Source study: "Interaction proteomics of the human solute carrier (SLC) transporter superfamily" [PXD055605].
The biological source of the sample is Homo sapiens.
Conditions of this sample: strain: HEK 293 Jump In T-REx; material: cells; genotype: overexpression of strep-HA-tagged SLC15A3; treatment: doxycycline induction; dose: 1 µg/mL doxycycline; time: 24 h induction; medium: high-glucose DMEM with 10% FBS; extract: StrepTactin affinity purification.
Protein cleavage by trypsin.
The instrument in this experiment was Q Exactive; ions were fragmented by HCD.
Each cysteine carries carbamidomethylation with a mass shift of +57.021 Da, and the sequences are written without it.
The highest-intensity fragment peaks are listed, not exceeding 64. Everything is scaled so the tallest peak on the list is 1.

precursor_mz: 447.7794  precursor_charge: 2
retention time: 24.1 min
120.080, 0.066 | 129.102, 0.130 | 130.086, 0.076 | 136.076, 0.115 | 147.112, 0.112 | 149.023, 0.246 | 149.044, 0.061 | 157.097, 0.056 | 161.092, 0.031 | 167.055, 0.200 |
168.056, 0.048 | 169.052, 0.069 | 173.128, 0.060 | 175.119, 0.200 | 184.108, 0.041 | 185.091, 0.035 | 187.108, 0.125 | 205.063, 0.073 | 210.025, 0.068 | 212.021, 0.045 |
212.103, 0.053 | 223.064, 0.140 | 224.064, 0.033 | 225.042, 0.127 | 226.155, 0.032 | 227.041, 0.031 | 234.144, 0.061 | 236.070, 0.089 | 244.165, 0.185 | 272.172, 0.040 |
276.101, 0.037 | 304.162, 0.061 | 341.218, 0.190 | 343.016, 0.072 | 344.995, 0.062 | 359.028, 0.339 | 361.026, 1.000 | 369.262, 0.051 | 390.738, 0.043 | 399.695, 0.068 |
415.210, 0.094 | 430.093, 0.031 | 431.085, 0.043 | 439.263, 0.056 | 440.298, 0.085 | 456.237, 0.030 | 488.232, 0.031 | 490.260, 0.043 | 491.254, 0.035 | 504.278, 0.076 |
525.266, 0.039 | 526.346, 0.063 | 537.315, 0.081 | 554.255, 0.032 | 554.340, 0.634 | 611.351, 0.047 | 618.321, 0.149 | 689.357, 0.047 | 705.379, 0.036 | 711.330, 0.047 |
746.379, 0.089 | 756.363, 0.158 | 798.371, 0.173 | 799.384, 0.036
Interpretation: RVIANPPK (prob. 99%)
Monoisotopic mass: 893.5447 Da
Bonds covered: 5 of 7
Taxon: Homo sapiens
Neutral mass: 893.544 Da
Residues the ladder does not order: R1-I3
Interpreted peaks: y(1)-H2O = 129.102, y(1)-NH3 = 130.086, y(1) = 147.112, y(2)-H2O = 226.155, y(2) = 244.165, y(3) = 341.218, b(3) = 369.262, parent-NH3 2+ = 439.263, b(4) = 440.298, a(5) = 526.346, b(5)-NH3 = 537.315, b(5) = 554.340
Another precursor seems to contribute: M(ox)GANSLER, charge 2, m/z 447.21; its peaks: y(1) = 175.119, b(2) = 205.063, b(3) = 276.101, y(2) = 304.162, y(4) = 504.278, y(5) = 618.321, y(6) = 689.357, y(7) = 746.379